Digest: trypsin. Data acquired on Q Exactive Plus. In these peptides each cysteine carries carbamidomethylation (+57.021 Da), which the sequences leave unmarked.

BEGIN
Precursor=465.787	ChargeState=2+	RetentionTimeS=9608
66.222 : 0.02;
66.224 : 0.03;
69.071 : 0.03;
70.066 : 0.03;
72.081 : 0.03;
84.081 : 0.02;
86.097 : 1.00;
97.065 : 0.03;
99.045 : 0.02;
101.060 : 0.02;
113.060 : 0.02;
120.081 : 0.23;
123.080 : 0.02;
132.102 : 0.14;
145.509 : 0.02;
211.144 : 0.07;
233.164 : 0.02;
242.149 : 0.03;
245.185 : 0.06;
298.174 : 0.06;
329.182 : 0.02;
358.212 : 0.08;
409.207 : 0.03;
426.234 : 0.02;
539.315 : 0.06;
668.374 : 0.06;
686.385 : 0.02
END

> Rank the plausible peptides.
{"IQSPLFIL": 0.99}

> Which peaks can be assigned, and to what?
| m/z | ion |
|---|---|
| 132.10 | y1 |
| 245.19 | y2 |
| 242.15 | b2 |
| 329.18 | b3 |
| 426.23 | b4 |
| 539.32 | b5 |
| 686.39 | b6 |
| 409.21 | b4-NH3 |
| 668.37 | b6-H2O |
| 211.14 | internal PL |
| 298.17 | internal SPL |
| 358.21 | internal PLF |
| 70.07 | imm(P) |
| 86.10 | imm(L/I) |
| 120.08 | imm(F) |

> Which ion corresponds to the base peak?
m/z 86.097 is labelled imm(L/I), which refers to the immonium ion of leucine or isoleucine.

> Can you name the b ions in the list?
b2, b3, b4, b5 and b6.